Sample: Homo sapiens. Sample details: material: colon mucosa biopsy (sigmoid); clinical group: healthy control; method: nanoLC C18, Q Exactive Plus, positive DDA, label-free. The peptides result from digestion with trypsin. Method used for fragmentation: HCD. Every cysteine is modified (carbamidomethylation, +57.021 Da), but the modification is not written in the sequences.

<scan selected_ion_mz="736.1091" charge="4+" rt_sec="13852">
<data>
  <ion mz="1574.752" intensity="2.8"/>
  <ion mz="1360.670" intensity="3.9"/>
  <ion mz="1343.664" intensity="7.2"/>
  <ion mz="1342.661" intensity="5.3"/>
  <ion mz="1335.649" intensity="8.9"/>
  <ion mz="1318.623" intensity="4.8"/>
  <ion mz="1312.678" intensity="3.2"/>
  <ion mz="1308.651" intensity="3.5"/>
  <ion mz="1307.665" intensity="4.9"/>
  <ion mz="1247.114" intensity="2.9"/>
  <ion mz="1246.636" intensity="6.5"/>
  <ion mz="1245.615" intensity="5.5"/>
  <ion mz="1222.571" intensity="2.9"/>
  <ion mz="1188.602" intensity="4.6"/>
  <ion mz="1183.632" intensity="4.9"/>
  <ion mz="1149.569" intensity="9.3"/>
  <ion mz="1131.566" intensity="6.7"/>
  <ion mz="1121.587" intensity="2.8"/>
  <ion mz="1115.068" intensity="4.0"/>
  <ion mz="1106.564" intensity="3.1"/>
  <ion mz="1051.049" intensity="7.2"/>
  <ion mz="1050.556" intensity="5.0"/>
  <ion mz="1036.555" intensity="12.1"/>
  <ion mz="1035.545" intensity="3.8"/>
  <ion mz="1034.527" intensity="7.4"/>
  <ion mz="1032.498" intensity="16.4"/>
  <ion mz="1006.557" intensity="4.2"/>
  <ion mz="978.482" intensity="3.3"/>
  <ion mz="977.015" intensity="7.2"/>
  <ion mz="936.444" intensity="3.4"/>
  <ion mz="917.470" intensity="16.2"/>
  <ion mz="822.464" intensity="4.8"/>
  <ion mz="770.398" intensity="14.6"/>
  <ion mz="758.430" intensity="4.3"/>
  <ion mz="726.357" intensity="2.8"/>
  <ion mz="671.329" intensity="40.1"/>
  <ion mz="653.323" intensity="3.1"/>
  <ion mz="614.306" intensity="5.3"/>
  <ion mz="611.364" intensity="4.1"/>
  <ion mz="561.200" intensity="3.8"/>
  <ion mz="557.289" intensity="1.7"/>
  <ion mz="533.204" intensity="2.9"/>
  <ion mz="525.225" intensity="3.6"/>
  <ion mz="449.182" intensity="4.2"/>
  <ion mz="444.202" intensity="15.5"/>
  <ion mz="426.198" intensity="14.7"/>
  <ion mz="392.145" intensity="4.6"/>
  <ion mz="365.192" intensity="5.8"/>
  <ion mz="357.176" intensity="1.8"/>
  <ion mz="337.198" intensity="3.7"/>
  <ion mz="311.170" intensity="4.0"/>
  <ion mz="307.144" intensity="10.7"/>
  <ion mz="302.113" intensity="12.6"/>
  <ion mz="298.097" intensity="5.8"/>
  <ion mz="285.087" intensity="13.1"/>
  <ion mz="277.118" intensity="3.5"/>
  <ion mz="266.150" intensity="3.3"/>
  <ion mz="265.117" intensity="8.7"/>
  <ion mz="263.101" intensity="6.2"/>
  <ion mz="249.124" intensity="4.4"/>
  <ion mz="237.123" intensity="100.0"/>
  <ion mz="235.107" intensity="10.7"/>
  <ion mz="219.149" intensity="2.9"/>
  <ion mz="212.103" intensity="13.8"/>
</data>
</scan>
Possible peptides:
  TYWDFEFPRPFLPNVDFVGGLHCK: 99%
Mass error: +0.5 ppm | Bonds covered: 16 of 23 | Observed mass: 2940.407 Da | Order not fixed by the main ion series: T1-Y2, W3-D4, P8-L12, C23-K24
Peaks accounted for:
m/z 237.123: a2
m/z 671.329: y6
m/z 1032.498: y9
m/z 917.470: y8
m/z 444.202: y3
m/z 426.198: internal PNVD
m/z 770.398: y7
m/z 212.103: internal PN
m/z 302.113: internal WD
m/z 235.107: internal DF-28
m/z 307.144: y2
m/z 265.117: b2
m/z 1051.049: y18^2 isotope
m/z 977.015: y17^2
m/z 1343.664: y12 isotope
m/z 1131.566: y10
m/z 263.101: internal DF
m/z 365.192: internal GGLH
m/z 298.097: internal HC
m/z 1245.615: y11
m/z 614.306: y5
m/z 1342.661: y12
m/z 1050.556: y18^2
m/z 1188.602: y20^2
m/z 392.145: internal DFE
m/z 249.124: internal FE-28
m/z 449.182: internal WDF
m/z 611.364: internal PRPFL
m/z 1115.068: y19^2
m/z 311.170: internal PNV
m/z 277.118: internal FE
m/z 1106.564: y19-17^2
m/z 557.289: y4